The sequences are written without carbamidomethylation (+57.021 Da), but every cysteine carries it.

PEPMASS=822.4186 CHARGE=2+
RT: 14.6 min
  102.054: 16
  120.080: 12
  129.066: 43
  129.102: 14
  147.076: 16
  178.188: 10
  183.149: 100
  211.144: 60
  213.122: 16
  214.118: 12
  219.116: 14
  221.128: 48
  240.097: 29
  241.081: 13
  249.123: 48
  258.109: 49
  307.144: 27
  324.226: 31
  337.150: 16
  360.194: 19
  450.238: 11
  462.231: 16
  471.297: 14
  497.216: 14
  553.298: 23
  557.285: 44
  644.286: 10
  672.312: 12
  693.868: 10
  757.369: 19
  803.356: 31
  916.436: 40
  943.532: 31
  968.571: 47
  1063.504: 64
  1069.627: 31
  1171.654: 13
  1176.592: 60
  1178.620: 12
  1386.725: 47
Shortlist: {"EQPILFLMDHLCK": "secure"}
Modifications: only the fixed ones
Calculated monoisotopic mass: 1642.8211 Da
Share of listed intensity explained: 63%
Cleavages seen: 8 of 12
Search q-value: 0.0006
Ions assigned:
307.144: y2 +CK
557.285: y4 +HL
672.312: y5 +D
803.356: y6 +M
916.436: y7 +L
1063.504: y8 +F
1176.592: y9 +L
1386.725: y11 +PI
693.868: y11^2
258.109: b2 +EQ
129.102: y1-18
240.097: b2-18
241.081: b2-17
337.150: b3-18
450.238: b4-18
102.054: a1
183.149: PI-28 internal
211.144: PI internal
324.226: PIL internal
471.297: PILF internal
497.216: LMDH internal
120.080: immonium F

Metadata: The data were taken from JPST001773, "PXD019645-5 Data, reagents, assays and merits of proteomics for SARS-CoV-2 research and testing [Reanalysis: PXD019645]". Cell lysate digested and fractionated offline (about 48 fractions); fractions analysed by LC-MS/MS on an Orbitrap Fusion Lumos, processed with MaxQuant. The digestion used trypsin. Mass spectrometer used: Orbitrap Fusion Lumos.